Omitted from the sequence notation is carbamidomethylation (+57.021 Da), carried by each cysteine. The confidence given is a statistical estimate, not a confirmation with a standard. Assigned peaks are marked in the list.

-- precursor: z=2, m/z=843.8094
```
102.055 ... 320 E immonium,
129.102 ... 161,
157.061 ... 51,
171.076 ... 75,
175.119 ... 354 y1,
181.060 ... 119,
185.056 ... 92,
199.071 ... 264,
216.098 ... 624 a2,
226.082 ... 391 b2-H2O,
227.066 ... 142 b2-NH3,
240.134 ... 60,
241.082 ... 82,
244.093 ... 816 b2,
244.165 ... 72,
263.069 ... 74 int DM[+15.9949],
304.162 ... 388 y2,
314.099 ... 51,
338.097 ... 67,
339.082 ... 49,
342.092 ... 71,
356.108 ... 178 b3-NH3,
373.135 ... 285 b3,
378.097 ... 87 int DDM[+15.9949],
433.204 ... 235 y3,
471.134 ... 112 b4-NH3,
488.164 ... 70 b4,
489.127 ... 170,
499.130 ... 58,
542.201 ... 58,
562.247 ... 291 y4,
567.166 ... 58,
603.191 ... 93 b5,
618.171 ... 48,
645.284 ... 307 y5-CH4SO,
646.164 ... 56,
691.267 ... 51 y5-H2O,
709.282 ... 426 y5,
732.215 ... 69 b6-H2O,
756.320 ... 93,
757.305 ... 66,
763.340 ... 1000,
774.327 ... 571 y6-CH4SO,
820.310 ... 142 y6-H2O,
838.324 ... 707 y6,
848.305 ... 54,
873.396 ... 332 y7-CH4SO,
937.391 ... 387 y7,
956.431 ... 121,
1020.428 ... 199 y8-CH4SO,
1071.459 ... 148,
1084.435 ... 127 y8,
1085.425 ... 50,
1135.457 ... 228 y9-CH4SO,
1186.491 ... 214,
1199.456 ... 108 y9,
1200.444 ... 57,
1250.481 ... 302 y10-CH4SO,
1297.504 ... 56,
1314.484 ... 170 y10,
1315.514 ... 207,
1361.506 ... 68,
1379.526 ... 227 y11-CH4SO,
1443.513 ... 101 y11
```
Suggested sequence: NEEDDM[+15.9949]VEM[+15.9949]EEER
Confidence in the match: 0.99
Modified residues: oxidation on M6 and oxidation on M9
Precursor error: +0.6 ppm
Intensity explained: 70%
Backbone bonds with an ion: 11 of 12
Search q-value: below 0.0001
Protein: Nucleobindin-2 (NUCB2, P80303)
Measured neutral mass: 1685.604 Da
Order not shown by the fragments: N1-E2

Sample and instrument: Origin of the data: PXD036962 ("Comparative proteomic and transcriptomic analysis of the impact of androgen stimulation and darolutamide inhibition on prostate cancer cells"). The analysed material came from Homo sapiens. Sample details: strain: VCaP; material: prostate cancer cell line. Peptides were generated by digestion with trypsin. Precursors were fragmented using HCD; instrument: Q Exactive Plus.